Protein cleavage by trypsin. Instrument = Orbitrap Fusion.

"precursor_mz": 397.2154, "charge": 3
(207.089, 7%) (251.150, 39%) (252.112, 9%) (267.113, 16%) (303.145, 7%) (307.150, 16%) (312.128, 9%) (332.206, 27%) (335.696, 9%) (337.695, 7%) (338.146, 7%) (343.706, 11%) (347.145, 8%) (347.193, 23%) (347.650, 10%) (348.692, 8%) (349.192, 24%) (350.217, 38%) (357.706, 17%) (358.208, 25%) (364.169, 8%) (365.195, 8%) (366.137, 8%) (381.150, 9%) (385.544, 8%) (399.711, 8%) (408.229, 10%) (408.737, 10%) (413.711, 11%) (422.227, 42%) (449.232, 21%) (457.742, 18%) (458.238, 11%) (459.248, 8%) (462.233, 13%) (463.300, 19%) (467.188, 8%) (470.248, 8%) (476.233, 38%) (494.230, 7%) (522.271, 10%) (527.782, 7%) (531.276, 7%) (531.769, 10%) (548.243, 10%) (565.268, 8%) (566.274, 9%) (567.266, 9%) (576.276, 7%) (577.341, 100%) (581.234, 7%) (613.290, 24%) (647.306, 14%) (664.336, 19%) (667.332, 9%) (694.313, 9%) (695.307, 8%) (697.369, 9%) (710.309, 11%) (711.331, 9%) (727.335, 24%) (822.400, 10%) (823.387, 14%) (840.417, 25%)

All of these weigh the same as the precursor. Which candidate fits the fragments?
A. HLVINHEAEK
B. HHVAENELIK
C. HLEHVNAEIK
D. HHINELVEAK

Choice A (HLVINHEAEK). Matched b and y ions stand at 16 for A, 1 for B, 3 for C and 3 for D.

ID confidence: near certain, 99%
Annotated peaks: 577.341 b(5), 422.227 b(7)++, 251.150 b(2), 350.217 b(3), 476.233 y(4), 332.206 b(3)-H2O, 840.417 y(7), 349.192 b(6)-NH3++, 613.290 y(5), 727.335 y(6), 347.193 y(3), 449.232 b(8)-NH3++, 463.300 b(4), 457.742 b(8)++, 357.706 b(6)++, 307.150 y(5)++, 823.387 y(7)-NH3, 413.711 b(7)-NH3++, 710.309 y(6)-NH3, 522.271 b(9)++, 822.400 y(7)-H2O, 697.369 b(6)-NH3, 381.150 NHE internal, 467.188 HEAE internal, 470.248 y(8)++, 364.169 y(6)++, 338.146 HEA internal, 494.230 INHE internal